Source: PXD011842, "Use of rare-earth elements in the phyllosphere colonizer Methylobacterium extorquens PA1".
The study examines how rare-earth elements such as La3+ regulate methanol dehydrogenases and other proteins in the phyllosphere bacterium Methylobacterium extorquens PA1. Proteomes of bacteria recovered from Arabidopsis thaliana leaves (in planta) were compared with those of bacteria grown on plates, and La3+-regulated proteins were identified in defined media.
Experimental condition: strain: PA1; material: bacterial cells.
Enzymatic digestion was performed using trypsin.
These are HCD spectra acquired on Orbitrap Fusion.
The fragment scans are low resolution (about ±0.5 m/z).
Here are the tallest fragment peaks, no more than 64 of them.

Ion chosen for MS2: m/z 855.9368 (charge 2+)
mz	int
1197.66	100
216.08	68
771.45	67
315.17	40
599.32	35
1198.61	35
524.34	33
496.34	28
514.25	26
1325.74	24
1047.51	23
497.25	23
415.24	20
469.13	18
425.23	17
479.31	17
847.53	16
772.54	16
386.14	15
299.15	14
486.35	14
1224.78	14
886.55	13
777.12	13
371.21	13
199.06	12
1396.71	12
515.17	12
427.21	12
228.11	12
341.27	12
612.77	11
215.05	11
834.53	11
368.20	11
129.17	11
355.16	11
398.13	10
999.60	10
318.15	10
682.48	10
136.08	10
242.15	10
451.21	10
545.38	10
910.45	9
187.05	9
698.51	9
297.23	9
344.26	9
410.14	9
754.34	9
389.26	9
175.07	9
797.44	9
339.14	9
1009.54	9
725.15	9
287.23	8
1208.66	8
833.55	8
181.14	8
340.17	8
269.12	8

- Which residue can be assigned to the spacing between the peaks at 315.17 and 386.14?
  Gap: 70.97 | Match: alanine (A) | Residue mass: 71.04

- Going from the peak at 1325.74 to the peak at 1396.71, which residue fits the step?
  The separation is 70.97, consistent with alanine (A) at residue mass 71.04.

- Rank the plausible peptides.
  SQVAGAPTIDPEGVVDR (confidence 99%)

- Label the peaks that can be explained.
  175.07: y1
199.06: b2-NH3
216.08: b2
287.23: a3
297.23: b3-H2O
315.17: b3
368.20: b4-H2O
371.21: y3-H2O
386.14: b4
389.26: y3
415.24: a5
425.23: b5-H2O
486.35: a6
496.34: b6-H2O
514.25: b6
515.17: b6 iso1
545.38: y5
599.32: y11²⁺
771.45: y7
772.54: y7 iso1
797.44: a9
886.55: y8
999.60: y9
1009.54: a11
1197.66: y11
1198.61: y11 iso1
1325.74: y13
1396.71: y14

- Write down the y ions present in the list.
  y1, y3, y5, y7, y8, y9, y11, y13 and y14.